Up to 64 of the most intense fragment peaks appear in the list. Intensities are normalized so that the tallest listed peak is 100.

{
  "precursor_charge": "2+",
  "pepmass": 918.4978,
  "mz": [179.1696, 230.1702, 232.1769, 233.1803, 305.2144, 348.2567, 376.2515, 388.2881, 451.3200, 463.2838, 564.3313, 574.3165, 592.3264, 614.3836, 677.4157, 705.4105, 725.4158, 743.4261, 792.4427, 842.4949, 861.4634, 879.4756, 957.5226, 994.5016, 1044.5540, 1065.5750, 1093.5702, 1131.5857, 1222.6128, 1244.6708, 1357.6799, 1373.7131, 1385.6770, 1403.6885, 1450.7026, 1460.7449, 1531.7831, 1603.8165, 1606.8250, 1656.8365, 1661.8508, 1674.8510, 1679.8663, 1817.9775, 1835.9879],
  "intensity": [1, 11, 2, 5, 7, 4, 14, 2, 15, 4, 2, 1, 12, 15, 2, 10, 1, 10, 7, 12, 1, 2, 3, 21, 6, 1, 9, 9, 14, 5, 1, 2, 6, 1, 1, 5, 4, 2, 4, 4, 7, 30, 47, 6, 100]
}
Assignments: 451.3200 is y1 +K(tmtpro), 614.3836 is y2 +Y, 743.4261 is y3 +E, 842.4949 is y4 +V, 957.5226 is y5 +D, 1044.5540 is y6 +S, 1131.5857 is y7 +S, 1244.6708 is y8 +L, 1373.7131 is y9 +E, 1460.7449 is y10 +S, 376.2515 is b1 +(tmtpro)-A, 463.2838 is b2 +S, 592.3264 is b3 +E, 705.4105 is b4 +L, 792.4427 is b5 +S, 879.4756 is b6 +S, 994.5016 is b7 +D, 1093.5702 is b8 +V, 1222.6128 is b9 +E, 1385.6770 is b10 +Y, 725.4158 is y3-H2O, 574.3165 is b3-H2O, 861.4634 is b6-H2O, 348.2567 is a1, 564.3313 is a3, 677.4157 is a4, 1065.5750 is a8, 1357.6799 is a10, 1835.9879 is precursor, 305.2144 is intact tag
Call: (tmtpro)-ASELSSDVEYK(tmtpro)
Assignment confidence: near certain
Could also be: none found
Chemical formula: C68[13C]14H132N14[15N]4O28
Precursor error: +0.1 ppm
Explained intensity: 70%
Bond coverage: 10 of 10
Protein match: Nebulin-related-anchoring protein-like (LOC103055167, A0A9F2RCD1)
Organism: Python bivittatus
Order not shown by the fragments: none

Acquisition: The sample was taken from Python bivittatus. Sample conditions: material: heart ventricle tissue; mixed: pooled feeding timepoints (TMT multiplex). The digesting enzyme was trypsin. Measured on Q Exactive HF-X. Fragment m/z values are singly charged equivalents where a charge could be assigned, and as recorded otherwise.